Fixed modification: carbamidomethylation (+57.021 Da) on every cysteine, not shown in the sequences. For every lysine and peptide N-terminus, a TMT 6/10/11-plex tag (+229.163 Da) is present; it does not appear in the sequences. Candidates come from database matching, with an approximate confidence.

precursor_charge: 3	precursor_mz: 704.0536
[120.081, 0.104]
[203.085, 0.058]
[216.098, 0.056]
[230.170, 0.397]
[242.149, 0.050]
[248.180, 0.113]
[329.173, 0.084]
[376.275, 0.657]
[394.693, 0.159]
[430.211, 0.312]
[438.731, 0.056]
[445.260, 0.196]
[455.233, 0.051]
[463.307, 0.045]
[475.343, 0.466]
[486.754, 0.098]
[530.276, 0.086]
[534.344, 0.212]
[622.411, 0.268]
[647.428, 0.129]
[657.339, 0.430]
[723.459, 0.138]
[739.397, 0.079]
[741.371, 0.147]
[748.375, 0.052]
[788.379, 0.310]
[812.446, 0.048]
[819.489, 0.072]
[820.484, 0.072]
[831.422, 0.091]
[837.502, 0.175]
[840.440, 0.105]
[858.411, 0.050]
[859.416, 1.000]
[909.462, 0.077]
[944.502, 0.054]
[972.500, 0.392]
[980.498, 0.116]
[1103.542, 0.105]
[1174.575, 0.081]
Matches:
1) SQPDMAIMAVNTFVK, probability 99%
Elemental formula: C88[13C]8H158N20[15N]2O26S2
Theoretical neutral mass: 2109.1368 Da
Bonds covered: 12 of 14
From protein: AP-1 complex subunit beta-1 (AP1B1, Q10567)
Position in protein: 79-93
Taxon: Homo sapiens
Order not shown by the fragments: S1-Q2, P3-D4
Identified fragments:
120.081	F immonium
203.085	int(MA)
216.098	int(NT)
230.170	tag ion
376.275	y1
445.260	b2
475.343	y2
622.411	y3
657.339	b4
723.459	y4
788.379	b5
819.489	y5-H2O
831.422	a6
837.502	y5
859.416	b6
944.502	a7
972.500	b7
1103.542	b8
1174.575	b9

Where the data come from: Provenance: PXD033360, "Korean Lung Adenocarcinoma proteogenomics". Organism: Homo sapiens. The proteins underwent trypsin digestion. Mass spectrometer Q Exactive, fragmentation HCD.